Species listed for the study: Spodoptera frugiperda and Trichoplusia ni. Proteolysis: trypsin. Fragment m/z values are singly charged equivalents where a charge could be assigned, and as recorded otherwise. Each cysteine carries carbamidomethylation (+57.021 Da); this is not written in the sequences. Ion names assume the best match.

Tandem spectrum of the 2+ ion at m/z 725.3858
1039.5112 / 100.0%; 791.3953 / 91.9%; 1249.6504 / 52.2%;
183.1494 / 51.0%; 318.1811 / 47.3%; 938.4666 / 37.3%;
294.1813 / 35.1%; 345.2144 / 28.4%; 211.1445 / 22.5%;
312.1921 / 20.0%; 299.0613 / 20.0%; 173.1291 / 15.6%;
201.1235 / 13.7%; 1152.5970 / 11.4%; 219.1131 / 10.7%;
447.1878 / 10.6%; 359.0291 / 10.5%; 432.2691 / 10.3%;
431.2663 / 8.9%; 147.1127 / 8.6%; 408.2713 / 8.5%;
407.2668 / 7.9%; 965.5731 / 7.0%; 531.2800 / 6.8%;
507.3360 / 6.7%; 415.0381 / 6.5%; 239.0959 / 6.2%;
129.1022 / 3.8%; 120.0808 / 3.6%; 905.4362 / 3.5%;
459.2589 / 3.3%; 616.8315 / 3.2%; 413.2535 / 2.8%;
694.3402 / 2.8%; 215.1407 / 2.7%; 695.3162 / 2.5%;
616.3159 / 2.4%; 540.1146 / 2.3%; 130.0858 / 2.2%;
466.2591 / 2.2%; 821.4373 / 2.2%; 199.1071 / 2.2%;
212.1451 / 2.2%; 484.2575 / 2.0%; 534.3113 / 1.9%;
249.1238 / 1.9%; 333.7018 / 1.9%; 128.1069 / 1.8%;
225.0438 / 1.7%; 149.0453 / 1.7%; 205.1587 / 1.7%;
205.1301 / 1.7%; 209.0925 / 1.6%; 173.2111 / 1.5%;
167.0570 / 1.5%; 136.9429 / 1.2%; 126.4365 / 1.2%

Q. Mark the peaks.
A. 120.08 immonium F, 129.10 y1-18, 130.09 y1-17, 147.11 y1, 173.13 a2, 183.15 internal PI-28, 199.11 internal TP, 201.12 b2, 211.14 internal PI, 215.14 internal IT, 249.12 internal TF, 294.18 internal TPI-18, 312.19 internal TPI, 345.21 y3, 447.19 internal PYGE, 459.26 internal PITF, 531.28 y5, 694.34 y6, 791.40 y7, 938.47 y8, 1039.51 y9, 1152.60 y10, 1249.65 y11

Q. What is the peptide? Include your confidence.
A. VTPITFPYGEPTK (0.99)

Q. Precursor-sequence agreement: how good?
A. Theoretical m/z = 725.3848, thus error = +1.3 ppm.

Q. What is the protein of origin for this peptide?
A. Large ribosomal subunit protein uL30m (LOC113494488, A0A7E5VK32, Trichoplusia ni), residues 106 to 118.

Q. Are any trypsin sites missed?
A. None were missed.

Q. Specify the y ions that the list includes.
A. y1, y3, y5, y6, y7, y8, y9, y10 and y11.